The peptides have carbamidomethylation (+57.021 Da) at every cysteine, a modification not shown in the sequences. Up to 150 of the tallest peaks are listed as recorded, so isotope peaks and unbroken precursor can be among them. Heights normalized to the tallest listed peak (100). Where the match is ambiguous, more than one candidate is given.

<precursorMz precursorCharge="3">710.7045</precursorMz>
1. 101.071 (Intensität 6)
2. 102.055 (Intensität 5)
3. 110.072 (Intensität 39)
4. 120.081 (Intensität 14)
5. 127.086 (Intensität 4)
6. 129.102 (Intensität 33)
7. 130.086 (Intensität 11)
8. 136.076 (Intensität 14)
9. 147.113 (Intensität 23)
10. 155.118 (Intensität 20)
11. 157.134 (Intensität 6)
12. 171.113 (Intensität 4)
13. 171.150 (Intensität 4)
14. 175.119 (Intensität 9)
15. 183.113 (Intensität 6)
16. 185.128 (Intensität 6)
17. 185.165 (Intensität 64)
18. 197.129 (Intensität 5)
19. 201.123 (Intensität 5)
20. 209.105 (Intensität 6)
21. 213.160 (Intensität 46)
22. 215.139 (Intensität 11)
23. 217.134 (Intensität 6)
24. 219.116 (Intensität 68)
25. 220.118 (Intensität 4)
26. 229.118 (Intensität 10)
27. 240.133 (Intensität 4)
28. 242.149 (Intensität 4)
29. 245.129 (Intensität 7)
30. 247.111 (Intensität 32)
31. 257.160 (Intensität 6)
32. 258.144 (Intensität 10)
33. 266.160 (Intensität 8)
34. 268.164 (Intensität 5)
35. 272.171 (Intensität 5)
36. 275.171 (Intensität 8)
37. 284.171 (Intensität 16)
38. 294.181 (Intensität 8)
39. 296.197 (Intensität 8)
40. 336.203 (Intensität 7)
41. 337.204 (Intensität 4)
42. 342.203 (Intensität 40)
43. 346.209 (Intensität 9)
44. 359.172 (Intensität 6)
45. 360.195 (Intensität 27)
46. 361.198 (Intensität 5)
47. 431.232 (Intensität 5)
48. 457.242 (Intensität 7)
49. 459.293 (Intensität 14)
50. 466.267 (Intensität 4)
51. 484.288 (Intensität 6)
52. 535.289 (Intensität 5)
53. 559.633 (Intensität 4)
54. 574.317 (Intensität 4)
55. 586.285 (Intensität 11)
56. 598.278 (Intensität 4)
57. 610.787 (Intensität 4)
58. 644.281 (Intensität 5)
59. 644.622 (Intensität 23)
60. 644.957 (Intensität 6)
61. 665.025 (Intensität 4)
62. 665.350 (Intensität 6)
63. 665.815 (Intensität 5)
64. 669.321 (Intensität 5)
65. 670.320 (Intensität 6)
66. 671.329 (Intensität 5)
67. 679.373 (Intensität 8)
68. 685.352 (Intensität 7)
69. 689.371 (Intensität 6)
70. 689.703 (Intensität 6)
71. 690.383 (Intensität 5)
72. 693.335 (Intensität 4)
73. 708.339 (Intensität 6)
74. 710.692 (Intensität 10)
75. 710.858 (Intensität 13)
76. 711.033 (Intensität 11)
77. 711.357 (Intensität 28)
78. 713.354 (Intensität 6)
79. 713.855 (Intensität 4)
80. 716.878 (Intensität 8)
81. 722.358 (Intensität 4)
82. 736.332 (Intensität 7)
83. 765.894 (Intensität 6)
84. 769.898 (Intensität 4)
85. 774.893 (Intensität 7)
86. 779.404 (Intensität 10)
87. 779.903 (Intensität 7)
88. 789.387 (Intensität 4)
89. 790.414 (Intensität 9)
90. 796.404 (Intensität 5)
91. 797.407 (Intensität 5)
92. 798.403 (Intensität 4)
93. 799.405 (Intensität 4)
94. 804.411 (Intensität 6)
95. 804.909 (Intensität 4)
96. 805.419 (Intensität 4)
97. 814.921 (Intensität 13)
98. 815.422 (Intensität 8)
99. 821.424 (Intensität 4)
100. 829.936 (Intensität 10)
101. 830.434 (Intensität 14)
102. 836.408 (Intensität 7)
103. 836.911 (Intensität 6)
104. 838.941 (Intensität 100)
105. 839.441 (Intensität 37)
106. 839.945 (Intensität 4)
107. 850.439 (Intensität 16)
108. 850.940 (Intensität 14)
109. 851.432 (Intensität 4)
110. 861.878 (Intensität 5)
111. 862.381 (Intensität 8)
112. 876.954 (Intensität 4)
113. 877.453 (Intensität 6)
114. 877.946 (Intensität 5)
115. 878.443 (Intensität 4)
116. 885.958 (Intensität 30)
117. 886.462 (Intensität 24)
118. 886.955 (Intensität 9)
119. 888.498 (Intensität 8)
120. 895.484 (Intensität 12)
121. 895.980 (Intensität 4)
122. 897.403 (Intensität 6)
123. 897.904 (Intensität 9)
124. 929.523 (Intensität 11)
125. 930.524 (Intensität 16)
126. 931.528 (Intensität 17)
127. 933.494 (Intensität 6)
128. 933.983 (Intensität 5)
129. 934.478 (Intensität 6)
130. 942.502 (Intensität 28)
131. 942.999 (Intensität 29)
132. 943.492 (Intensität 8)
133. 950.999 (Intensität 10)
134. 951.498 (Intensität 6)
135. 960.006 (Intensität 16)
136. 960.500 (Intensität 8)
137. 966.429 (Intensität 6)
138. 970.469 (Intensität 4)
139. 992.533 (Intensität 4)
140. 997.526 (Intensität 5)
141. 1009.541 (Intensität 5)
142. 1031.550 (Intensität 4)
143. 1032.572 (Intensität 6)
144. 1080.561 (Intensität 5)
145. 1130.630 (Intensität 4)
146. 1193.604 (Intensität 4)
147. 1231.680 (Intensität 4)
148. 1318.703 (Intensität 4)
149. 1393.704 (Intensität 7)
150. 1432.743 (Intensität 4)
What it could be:
1. M[+15.9949]VLAAAGGVEHQQLLDLAQK with a sodium ion in place of a proton (+21.982 Da) (unlocalised) (confidence 90%)
Precursor neutral mass: 2129.092 Da
Labelled peaks: immonium Q 101.071, immonium H 110.072, y(1)-H2O 129.102, y(1)-NH3 130.086, y(1) 147.113, b(2)-CH4SO 183.113, a(2) 219.116, a(2) M+1 220.118, b(2) 247.111, y(2)-H2O 257.160, y(2)-NH3 258.144, y(2) 275.171, b(3)-CH4SO 296.197, LLD internal 342.203, y(3) 346.209, b(3) 360.195, b(3) M+1 361.198, b(4) 431.232, y(4) 459.293, y(5) 574.317, b(13)²⁺ 665.815, parent-CH4SO³⁺ 689.371, parent-CH4SO³⁺ M+1 689.703, b(14)-H2O²⁺ 713.354, b(14)-H2O²⁺ M+1 713.855, b(14)²⁺ 722.358, b(15)-H2O²⁺ 769.898, y(14)²⁺ 779.404, y(14)²⁺ M+1 779.903, y(15)²⁺ 814.921, y(15)²⁺ M+1 815.422, b(16)²⁺ 836.408, b(16)²⁺ M+1 836.911, y(16)²⁺ 850.439, y(16)²⁺ M+1 850.940, y(17)-H2O²⁺ 876.954, y(17)-NH3²⁺ 877.453, y(17)²⁺ 885.958, y(17)²⁺ M+1 886.462, y(18)-H2O²⁺ 933.494, y(18)-NH3²⁺ 933.983, y(18)-NH3²⁺ M+1 934.478, y(18)²⁺ 942.502, y(18)²⁺ M+1 942.999

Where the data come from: Origin (species): Mus musculus. Conditions of this sample: genotype: wild type; material: kidney; extract: integral membrane fraction (carbonate-extracted); time: adult. The enzyme used for digestion was trypsin.